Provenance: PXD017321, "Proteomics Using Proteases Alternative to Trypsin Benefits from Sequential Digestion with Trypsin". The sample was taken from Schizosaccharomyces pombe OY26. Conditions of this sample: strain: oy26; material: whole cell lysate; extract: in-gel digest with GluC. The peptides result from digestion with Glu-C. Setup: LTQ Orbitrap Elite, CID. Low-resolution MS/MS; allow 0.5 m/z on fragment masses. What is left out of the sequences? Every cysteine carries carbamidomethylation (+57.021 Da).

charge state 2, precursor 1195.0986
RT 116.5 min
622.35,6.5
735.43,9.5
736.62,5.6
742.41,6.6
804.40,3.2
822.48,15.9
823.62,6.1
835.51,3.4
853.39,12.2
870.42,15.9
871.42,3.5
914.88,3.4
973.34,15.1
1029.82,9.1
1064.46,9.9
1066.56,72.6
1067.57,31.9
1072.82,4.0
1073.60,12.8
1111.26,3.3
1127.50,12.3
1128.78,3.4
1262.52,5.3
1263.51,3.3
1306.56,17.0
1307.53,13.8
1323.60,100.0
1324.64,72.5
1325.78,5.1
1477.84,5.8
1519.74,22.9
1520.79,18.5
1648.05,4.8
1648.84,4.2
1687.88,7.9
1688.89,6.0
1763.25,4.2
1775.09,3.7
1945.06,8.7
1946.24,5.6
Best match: IPTNMANQPCPVPGPISAVISPE
Estimated probability: 0.90
PTMs: only the fixed ones
Monoisotopic mass: 2388.1818 Da
Precursor mass error: +0.4 ppm
Protein's organism: Schizosaccharomyces pombe
Order not shown by the fragments: I1-N7, P9-C10, P11-V12, P13-G14, P15-I16, S17-V19, I20-E23
Labelled peaks:
* 1066.56 = y11
* 1519.74 = y15
* 1648.05 = y16
* 742.41 = b7
* 870.42 = b8
* 1127.50 = b10
* 1323.60 = b12
* 1477.84 = b14
* 1687.88 = b16
* 1945.06 = b19
* 853.39 = b8-NH3
* 1306.56 = b12-NH3
* 871.42 = b8 M+1
* 1067.57 = y11 M+1
* 1307.53 = b12-NH3 M+1
* 1324.64 = b12 M+1
* 1520.79 = y15 M+1
* 1688.89 = b16 M+1
* 1946.24 = b19 M+1